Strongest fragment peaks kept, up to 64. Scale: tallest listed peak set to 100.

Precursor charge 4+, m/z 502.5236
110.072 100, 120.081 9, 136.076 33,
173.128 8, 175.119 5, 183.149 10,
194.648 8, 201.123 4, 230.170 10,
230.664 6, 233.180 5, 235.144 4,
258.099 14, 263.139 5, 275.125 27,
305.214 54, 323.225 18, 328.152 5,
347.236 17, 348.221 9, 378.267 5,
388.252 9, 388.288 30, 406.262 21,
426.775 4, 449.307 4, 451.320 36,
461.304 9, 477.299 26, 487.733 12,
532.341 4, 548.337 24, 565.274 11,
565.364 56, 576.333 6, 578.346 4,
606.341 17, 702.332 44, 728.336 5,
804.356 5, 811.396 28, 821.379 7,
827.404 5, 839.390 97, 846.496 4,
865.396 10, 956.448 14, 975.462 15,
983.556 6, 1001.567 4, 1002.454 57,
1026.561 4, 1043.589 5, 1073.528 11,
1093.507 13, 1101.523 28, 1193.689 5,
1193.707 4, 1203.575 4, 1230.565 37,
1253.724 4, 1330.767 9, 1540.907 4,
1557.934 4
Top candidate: HHAQIDHYVELVNK(tmtpro) (confidence 99%)
Modifications: a TMTpro tag on K14 | Calculated mass: 2006.0658 Da | Precursor error: -0.3 ppm | Species: Python bivittatus | Stretches of unproven order: A3-D6, L11-V12
Fragment assignments: [(110.072, "imm H"), (136.076, "imm Y"), (235.144, "int. YV-CO"), (263.139, "int. YV"), (275.125, "b2"), (305.214, "intact tag"), (328.152, "b3-H2O"), (451.320, "y1"), (548.337, "y2-NH3"), (565.364, "y2"), (576.333, "y7-NH3^2"), (702.332, "b6"), (811.396, "a7"), (821.379, "b7-H2O"), (839.390, "b7"), (1002.454, "b8"), (1073.528, "a9"), (1101.523, "b9"), (1230.565, "b10")]

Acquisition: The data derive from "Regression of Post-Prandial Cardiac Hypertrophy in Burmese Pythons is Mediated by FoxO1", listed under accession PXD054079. The sample is from Python bivittatus. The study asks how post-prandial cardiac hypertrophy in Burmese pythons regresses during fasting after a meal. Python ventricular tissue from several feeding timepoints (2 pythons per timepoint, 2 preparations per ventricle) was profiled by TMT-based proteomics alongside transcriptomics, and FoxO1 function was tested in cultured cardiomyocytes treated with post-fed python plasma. Protein cleavage by trypsin. The experiment used Q Exactive HF-X as its mass spectrometer. These are deconvoluted peaks, so an ion of higher charge, the precursor included, can appear at its 1+ m/z.